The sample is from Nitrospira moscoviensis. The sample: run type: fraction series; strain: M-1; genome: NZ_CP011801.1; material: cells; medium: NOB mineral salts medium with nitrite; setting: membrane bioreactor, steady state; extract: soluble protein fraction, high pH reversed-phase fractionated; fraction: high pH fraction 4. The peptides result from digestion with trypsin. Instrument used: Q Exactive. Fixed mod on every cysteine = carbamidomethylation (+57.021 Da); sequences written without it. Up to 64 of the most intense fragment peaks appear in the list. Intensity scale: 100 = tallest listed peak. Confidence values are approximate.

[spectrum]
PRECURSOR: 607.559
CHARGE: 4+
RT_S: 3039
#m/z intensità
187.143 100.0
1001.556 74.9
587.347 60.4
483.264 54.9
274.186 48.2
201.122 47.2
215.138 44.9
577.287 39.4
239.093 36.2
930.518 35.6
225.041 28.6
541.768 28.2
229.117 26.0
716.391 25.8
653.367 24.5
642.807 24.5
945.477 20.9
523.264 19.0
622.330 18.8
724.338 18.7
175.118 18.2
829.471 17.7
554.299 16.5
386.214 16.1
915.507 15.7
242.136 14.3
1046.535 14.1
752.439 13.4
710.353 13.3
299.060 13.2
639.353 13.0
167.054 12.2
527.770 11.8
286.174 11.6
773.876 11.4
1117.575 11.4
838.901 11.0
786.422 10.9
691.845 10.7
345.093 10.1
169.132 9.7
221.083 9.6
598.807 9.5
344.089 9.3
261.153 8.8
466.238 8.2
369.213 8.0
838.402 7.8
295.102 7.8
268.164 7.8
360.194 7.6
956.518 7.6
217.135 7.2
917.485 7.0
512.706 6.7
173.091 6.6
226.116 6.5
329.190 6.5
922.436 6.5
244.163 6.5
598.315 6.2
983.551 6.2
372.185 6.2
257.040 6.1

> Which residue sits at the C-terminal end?
Arginine, R.

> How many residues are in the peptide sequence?
23 residues.

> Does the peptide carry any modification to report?
None.

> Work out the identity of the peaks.
y_1+ = 175.12, a_2+ = 201.12, internal-APG = 226.12, b_2+ = 229.12, y_5++ = 242.14, internal-VAP = 268.16, y_3+ = 329.19, y_4+ = 386.21, y_5-NH3+ = 466.24, y_5+ = 483.26, y_6+ = 554.30, internal-PGRPDV = 622.33, y_7+ = 653.37, y_8+ = 752.44, b_15++ = 838.40, b_15++ M+1 = 838.90, y_9+ = 915.51, y_10+ = 1046.54, y_11+ = 1117.58

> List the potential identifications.
VEPGRPDVPPEHAMYVVAPGPGR - confident

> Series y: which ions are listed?
y1, y3, y4, y5, y6, y7, y8, y9, y10 and y11.

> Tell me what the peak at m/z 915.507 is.
Ion y_9+ is the peak at m/z 915.507: the last 9 residues (YVVAPGPGR), charge 1+.